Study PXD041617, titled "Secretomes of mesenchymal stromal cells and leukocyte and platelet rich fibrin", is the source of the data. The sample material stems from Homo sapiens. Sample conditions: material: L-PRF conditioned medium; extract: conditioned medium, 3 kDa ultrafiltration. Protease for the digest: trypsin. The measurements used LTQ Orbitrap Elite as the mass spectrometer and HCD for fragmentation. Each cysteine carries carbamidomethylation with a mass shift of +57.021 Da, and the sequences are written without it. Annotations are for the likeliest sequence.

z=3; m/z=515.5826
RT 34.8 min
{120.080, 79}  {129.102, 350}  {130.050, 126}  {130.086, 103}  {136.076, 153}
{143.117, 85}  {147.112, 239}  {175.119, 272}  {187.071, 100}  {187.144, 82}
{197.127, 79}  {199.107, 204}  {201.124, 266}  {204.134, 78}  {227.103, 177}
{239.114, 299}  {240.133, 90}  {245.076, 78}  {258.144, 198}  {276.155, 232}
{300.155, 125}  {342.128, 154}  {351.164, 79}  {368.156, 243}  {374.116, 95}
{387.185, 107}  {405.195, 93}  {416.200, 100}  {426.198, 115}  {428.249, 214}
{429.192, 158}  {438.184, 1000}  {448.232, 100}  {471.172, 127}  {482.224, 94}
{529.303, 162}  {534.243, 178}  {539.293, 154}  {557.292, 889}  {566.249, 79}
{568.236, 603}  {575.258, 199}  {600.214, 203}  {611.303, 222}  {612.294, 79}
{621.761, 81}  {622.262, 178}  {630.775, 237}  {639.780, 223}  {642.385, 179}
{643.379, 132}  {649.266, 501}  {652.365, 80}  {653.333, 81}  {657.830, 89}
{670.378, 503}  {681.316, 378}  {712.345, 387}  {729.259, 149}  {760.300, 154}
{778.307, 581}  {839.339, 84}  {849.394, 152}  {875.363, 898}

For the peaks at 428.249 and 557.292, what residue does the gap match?
Here the gap is 129.043, a match for glutamate (E) with its residue mass of 129.043.

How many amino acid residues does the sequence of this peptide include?
Residues: 13.

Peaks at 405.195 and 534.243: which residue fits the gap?
The step is 129.048; glutamate (E) has residue mass 129.043 and matches it.

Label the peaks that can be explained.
[(438.18, "y7++"), (875.36, "y7"), (557.29, "b5"), (778.31, "y6"), (670.38, "b6"), (649.27, "y5"), (129.10, "y1-H2O"), (147.11, "y1"), (276.16, "y2"), (428.25, "b4"), (199.11, "PE-CO internal"), (600.21, "PEDEE internal"), (258.14, "b2"), (642.39, "a6"), (534.24, "y4"), (227.10, "PE internal"), (342.13, "PED internal"), (760.30, "y6-H2O"), (729.26, "PEDEEE internal"), (471.17, "PEDE internal"), (300.16, "EGL internal"), (387.19, "y3-H2O"), (130.09, "y1-NH3"), (187.07, "EG internal"), (374.12, "EDE internal"), (405.20, "y3"), (240.13, "b2-H2O"), (652.37, "b6-H2O"), (245.08, "ED internal")]

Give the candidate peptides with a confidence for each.
KEGLELPEDEEEK
Certainty: high
Alternative assignments: none

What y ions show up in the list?
y1, y2, y3, y4, y5, y6 and y7.

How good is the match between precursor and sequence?
m/z (calc) = 515.5824; error = +0.4 ppm.